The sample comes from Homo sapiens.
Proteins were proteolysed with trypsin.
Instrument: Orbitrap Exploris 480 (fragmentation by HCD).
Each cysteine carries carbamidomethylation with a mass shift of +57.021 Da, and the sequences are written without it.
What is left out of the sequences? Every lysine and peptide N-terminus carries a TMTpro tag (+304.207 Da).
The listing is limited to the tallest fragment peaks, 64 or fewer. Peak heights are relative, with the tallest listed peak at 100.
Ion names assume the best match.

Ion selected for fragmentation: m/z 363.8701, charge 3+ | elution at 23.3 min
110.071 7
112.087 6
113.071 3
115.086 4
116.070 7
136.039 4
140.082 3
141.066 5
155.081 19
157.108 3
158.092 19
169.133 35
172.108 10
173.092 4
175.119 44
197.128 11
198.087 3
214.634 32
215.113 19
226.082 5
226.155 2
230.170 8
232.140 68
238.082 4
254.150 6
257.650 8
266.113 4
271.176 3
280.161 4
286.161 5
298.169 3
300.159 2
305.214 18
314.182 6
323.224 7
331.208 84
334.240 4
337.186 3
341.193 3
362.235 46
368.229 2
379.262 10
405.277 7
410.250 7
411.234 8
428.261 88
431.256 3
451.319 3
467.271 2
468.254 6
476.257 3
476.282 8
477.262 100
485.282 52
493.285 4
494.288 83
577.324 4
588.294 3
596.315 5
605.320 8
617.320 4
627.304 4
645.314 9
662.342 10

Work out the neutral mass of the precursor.
Applying (m/z − 1.00728) × 3 yields 1088.588 Da.

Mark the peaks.
* 175.12 = y1 +R
* 232.14 = y2 +G
* 331.21 = y3 +V
* 428.26 = y4 +P
* 214.63 = y4²⁺
* 485.28 = y5 +G
* 362.24 = b1 +G
* 477.26 = b2 +D
* 605.32 = b3 +Q
* 662.34 = b4 +G
* 157.11 = y1-H2O
* 158.09 = y1-NH3
* 215.11 = y2-NH3
* 314.18 = y3-NH3
* 410.25 = y4-H2O
* 411.23 = y4-NH3
* 468.25 = y5-NH3
* 596.32 = y6-NH3
* 588.29 = b3-NH3
* 645.31 = b4-NH3
* 334.24 = a1
* 577.32 = a3
* 155.08 = internal GP
* 169.13 = internal PV-CO
* 197.13 = internal PV
* 254.15 = internal GPV
* 112.09 = R-NH3 immonium
* 305.21 = tag ion

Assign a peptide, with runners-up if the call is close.
GDQGPVGR (almost certain)

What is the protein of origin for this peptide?
Collagen alpha-2(I) chain (COL1A2, P08123), residues 823 to 830.